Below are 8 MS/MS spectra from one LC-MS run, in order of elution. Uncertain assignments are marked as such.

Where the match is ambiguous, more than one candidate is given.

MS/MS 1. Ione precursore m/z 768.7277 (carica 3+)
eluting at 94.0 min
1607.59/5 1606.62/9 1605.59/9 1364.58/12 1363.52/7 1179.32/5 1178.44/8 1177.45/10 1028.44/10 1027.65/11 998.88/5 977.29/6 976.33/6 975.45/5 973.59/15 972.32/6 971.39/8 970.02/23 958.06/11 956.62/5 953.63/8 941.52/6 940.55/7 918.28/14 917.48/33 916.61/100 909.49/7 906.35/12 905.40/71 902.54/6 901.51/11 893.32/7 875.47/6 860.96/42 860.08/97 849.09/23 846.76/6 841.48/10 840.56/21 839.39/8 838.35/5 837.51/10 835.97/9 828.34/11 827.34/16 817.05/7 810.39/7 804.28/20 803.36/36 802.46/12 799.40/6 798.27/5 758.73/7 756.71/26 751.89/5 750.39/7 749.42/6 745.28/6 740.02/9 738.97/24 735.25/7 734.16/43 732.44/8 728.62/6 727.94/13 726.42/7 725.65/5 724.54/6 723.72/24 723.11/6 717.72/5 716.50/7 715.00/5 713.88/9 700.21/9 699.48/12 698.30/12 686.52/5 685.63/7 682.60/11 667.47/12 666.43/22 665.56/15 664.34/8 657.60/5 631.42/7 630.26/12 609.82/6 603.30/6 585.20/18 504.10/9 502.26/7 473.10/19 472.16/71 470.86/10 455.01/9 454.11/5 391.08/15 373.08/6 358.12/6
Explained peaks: [(358.12, "y3 +PNK"), (472.16, "y4 +N"), (585.20, "y5 +L"), (698.30, "y6 +I"), (827.34, "y7 +E"), (940.55, "y8 +I"), (470.86, "y8++"), (837.51, "y14++"), (901.51, "y15++ +Q"), (958.06, "y16++ +I"), (502.26, "b5"), (630.26, "b6 +Q"), (745.28, "b7 +D"), (1177.45, "b11"), (1363.52, "b12 +W"), (682.60, "b12++"), (738.97, "b13++ +I"), (1605.59, "b14 +E"), (803.36, "b14++"), (860.08, "b15++ +I"), (916.61, "b16++ +L"), (973.59, "b17++ +N"), (454.11, "y4-H2O"), (810.39, "y7-NH3"), (473.10, "y4 isotope"), (1178.44, "b11 isotope"), (1606.62, "b14 isotope")]
Suggested sequence: GLAFIQDPDGYWIEILNPNK as its M+1 isotope
ID confidence: 0.85
Could also be: something unlisted [0.15]
Elemental formula: C108H159N25O31 | Calculated monoisotopic mass: 2302.1634 Da | Bonds covered: 11 of 19

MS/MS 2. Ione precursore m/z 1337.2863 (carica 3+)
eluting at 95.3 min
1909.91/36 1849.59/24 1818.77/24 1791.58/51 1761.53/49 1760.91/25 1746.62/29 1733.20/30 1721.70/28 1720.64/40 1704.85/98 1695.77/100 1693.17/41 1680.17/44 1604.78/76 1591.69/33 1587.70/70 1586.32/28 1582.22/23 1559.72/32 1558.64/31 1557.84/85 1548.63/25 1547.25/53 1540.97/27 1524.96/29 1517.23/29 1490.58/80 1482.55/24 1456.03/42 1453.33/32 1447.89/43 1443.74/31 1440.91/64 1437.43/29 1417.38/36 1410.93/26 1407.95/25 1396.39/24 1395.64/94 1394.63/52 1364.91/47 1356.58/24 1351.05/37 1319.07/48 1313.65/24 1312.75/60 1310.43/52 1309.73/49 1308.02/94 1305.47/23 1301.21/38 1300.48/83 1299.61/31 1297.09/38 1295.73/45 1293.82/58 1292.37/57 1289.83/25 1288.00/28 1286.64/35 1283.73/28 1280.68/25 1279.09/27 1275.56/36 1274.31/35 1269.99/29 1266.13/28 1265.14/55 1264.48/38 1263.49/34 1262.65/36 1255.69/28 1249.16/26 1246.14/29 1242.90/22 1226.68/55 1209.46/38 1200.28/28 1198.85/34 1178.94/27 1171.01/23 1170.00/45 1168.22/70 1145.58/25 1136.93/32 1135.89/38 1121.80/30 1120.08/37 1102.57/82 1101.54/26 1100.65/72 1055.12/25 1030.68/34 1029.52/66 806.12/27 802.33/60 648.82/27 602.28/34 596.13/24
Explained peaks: [(602.28, "y5"), (802.33, "y7 +TV"), (1029.52, "y9 +NI"), (1100.65, "y10 +A"), (1394.63, "y12 +MY"), (1557.84, "y13 +Y"), (1720.64, "y14 +Y"), (1283.73, "y21++"), (1226.68, "b20++"), (1490.58, "b24++"), (1760.91, "b29++"), (1308.02, "b21++ or y32+++"), (1030.68, "y9 isotope"), (1101.54, "y10 isotope"), (1721.70, "y14 isotope")]
Suggested sequence: SPKPEEWTMENNPSYTYYAYYMYANITVLNSLR as its M+1 isotope
ID confidence: 0.70
Could also be: SPKPEEWTMENN(deam)PSYTYYAYYMYANITVLNSLR [0.05]; SPKPEEWTMEN(deam)NPSYTYYAYYMYANITVLNSLR [0.05]; something unlisted [0.20]

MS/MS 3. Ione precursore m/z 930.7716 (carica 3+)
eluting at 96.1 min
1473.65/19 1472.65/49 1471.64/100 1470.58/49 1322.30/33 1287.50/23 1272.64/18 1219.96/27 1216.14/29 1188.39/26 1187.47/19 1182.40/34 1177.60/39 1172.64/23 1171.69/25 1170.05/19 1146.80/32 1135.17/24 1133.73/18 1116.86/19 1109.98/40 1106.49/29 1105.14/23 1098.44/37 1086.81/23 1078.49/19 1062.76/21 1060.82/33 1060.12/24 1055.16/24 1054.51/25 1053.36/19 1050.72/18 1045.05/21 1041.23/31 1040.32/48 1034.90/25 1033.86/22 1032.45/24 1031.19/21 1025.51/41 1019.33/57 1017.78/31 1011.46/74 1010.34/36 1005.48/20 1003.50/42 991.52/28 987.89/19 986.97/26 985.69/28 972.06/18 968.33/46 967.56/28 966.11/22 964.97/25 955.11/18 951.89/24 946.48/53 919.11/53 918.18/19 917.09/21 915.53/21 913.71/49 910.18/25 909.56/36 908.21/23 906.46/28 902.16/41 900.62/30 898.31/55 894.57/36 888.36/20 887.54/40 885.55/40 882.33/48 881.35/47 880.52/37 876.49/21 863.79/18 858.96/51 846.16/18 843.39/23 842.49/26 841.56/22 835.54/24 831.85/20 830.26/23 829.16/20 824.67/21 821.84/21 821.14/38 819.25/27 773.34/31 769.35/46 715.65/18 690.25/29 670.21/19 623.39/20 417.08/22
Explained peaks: [(417.08, "y4"), (690.25, "y6 +C(cam)I"), (819.25, "y7 +E"), (1053.36, "y9 +SF"), (773.34, "y14++"), (830.26, "y15++ +D"), (881.35, "y16++ +T"), (946.48, "y17++ +M"), (1060.82, "y19++ +VE"), (670.21, "b6"), (769.35, "b7 +V"), (898.31, "b8 +E"), (1050.72, "b19++"), (1272.64, "b23++"), (1322.30, "b24++ +V")]
Suggested sequence: SIQEVLVEMTDGGVDYSFEC(cam)IGNVK as its M+1 isotope
ID confidence: 0.70
Could also be: something unlisted [0.30]

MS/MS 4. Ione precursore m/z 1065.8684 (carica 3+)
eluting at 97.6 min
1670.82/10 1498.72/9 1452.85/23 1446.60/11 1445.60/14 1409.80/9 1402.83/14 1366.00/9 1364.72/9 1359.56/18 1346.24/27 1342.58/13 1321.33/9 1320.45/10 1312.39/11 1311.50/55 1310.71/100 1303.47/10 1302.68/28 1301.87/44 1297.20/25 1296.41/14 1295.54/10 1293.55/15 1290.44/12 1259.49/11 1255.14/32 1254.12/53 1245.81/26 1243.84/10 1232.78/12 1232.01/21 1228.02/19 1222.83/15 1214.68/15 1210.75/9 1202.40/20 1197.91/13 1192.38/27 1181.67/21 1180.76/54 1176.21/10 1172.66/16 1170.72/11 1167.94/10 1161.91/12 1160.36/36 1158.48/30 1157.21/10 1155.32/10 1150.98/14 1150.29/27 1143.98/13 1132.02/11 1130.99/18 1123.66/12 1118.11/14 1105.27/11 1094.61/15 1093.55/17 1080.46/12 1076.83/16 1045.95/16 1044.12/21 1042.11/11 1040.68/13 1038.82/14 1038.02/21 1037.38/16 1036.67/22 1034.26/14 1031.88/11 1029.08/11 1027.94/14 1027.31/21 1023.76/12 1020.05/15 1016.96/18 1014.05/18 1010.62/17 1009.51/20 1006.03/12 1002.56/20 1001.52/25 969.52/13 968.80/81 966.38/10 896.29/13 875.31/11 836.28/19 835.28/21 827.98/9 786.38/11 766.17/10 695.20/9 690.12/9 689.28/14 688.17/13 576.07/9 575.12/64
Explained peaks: [(575.12, "y5"), (688.17, "y6 +L"), (835.28, "y7 +F"), (1105.27, "y10 +GNV"), (1192.38, "y11 +S"), (1320.45, "y12 +Q"), (875.31, "y16++"), (968.80, "y17++ +W"), (1093.55, "y19++ +IH"), (1150.29, "y20++ +L"), (896.29, "b7"), (1009.51, "b8 +L"), (1259.49, "b10 +IH"), (1445.60, "b11 +W"), (1670.82, "b13 +PQ"), (1130.99, "b19++"), (1180.76, "b20++ +V"), (1254.12, "b21++ +F"), (1310.71, "b22++ +L"), (1409.80, "b24++ +PT"), (576.07, "y5 isotope"), (1321.33, "y12 isotope"), (1446.60, "b11 isotope")]
Suggested sequence: LDYLDLYLIHWPQGFQSGNVFLPTDDK as its M+1 isotope
ID confidence: 0.90
Could also be: none
Elemental formula: C151H216N34O43 | Calculated monoisotopic mass: 3193.5761 Da | Bonds covered: 13 of 26

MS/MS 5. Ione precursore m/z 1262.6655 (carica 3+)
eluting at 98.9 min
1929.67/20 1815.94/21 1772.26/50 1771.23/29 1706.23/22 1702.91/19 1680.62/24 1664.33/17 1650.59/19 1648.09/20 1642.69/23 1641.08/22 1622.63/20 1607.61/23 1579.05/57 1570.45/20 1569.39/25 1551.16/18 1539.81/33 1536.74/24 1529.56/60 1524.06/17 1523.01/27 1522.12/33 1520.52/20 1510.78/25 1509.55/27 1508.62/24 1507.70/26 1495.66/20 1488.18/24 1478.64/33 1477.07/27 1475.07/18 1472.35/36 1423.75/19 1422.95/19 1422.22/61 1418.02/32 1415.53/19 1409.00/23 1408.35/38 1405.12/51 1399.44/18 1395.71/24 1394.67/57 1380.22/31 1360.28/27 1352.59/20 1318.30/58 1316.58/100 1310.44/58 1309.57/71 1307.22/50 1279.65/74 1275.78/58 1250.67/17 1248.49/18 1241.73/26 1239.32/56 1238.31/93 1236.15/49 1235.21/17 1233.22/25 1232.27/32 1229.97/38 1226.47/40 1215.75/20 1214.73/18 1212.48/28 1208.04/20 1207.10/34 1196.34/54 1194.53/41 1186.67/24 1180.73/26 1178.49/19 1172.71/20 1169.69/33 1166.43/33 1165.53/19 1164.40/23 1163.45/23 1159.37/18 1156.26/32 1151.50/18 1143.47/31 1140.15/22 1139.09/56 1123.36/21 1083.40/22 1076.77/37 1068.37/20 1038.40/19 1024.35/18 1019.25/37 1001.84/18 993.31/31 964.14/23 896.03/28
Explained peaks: [(1068.37, "y10"), (1279.65, "y12 +NP"), (1394.67, "y13 +D"), (1507.70, "y14 +L"), (1024.35, "b9"), (1194.53, "b11 +GI"), (1309.57, "b12 +D"), (1409.00, "b26++"), (1579.05, "b29++ +VQL"), (1607.61, "b30++ +G"), (1664.33, "b31++ +L"), (1083.40, "b20++ or y30+++"), (1310.44, "b12 isotope"), (1395.71, "y13 isotope"), (1508.62, "y14 isotope")]
Suggested sequence: KPSPEELDKGIDPDSPLFQ(deam)AILDNPVVQLGLTNPK
ID confidence: 0.60
Could also be: something unlisted [0.40]

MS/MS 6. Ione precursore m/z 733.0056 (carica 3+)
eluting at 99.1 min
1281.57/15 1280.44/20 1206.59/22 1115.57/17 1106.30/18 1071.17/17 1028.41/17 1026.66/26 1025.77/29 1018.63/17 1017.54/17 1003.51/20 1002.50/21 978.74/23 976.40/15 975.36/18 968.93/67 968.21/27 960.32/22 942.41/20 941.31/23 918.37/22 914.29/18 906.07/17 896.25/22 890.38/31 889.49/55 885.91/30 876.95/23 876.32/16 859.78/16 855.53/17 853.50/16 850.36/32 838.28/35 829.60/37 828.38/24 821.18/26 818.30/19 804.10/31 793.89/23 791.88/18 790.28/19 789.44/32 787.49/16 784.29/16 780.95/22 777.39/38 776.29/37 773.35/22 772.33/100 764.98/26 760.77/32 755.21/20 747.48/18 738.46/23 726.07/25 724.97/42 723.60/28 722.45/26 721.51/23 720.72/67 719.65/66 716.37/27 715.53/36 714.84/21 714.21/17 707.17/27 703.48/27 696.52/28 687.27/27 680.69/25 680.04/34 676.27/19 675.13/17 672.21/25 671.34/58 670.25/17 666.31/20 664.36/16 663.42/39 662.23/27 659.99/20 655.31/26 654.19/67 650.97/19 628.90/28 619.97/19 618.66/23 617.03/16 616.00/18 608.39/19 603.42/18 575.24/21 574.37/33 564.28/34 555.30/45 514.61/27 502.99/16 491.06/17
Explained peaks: [(654.19, "y5"), (838.28, "y7 +LA"), (941.31, "y8 +C"), (696.52, "y12++"), (564.28, "b11++"), (628.90, "b12++ +E"), (680.04, "b13++ +C"), (772.33, "b15++ +LA"), (829.60, "b16++ +N"), (968.93, "b18++ +FM"), (1025.77, "b19++ +D"), (655.31, "y5 isotope")]
Suggested sequence: GSGTQLFDHIAECLANFMDK
ID confidence: 0.95
Could also be: none
Elemental formula: C95H145N25O31S2 | Calculated monoisotopic mass: 2195.9980 Da | Bonds covered: 8 of 19

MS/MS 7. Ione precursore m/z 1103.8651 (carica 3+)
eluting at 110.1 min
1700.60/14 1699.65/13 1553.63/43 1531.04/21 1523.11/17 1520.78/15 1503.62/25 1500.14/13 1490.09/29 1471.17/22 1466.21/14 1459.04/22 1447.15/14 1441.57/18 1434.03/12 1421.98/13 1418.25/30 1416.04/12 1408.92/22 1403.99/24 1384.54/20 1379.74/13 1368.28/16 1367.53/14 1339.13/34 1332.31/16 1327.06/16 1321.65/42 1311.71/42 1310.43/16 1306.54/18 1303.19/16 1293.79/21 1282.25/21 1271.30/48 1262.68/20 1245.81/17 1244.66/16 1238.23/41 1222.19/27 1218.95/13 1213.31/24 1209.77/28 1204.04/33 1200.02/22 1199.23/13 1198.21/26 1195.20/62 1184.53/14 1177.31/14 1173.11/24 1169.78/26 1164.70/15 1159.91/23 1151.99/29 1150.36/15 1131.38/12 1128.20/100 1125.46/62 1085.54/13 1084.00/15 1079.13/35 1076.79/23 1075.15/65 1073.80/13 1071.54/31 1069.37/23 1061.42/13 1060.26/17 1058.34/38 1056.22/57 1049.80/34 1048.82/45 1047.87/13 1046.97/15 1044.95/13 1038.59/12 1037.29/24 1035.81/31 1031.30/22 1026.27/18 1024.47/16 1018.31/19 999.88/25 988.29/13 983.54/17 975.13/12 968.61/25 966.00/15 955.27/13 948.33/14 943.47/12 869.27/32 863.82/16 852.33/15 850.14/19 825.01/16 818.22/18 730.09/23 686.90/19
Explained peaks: [(869.27, "y7"), (1311.71, "y11"), (1384.54, "y22++"), (1466.21, "y23++ +Y"), (818.22, "b6"), (1075.15, "b8 +EK"), (1332.31, "b10 +PC(cam)"), (999.88, "b15++"), (1056.22, "b16++ +I"), (1441.57, "y12-NH3"), (1069.37, "y9 or y17++")]
Suggested sequence: NTYYFEEKPC(cam)YLENFIQ(deam)SIFFSIDLK
ID confidence: 0.35
Could also be: NTYYFEEKPC(cam)YLENFIQSIFFSIDLK as its M+1 isotope [0.05]; something unlisted [0.60]

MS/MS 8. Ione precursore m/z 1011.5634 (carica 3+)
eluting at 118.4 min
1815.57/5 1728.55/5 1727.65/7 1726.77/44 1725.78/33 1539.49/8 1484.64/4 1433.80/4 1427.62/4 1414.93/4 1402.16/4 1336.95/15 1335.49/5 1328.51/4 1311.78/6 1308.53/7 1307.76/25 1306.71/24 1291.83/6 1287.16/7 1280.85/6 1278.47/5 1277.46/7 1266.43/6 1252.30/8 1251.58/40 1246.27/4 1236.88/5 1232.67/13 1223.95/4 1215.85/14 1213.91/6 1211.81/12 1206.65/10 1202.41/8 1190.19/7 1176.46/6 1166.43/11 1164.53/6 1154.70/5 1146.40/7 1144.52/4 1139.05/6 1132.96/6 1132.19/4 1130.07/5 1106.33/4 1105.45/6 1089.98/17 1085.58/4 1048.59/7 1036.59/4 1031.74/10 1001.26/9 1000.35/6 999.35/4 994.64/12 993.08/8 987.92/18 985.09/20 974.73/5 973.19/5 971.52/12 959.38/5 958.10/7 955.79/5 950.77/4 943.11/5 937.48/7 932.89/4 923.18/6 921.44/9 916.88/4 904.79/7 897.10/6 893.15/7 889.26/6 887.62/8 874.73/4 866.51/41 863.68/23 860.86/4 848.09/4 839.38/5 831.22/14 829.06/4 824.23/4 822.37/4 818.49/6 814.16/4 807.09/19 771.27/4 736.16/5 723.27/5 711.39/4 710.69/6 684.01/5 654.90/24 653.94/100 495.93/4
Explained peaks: [(887.62, "y8"), (1307.76, "y12"), (1048.59, "y19++"), (937.48, "b10"), (1036.59, "b11 +V"), (1311.78, "b13 +QF"), (807.09, "b16++ +DEG"), (1725.78, "b17 +L"), (863.68, "b17++"), (1166.43, "b23++"), (1336.95, "b26++ +LEV")]
Suggested sequence: IVAVIGAVVDVQFDEGLPPILNALEVQ(deam)GR
ID confidence: 0.30
Could also be: IVAVIGAVVDVQFDEGLPPILNALEVQGR as its M+1 isotope [0.30]; IVAVIGAVVDVQFDEGLPPILN(deam)ALEVQGR [0.20]; something unlisted [0.20]

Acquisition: Digestion: trypsin. Spectra were acquired by CID fragmentation. MS2 resolution: low (0.5 m/z tolerance).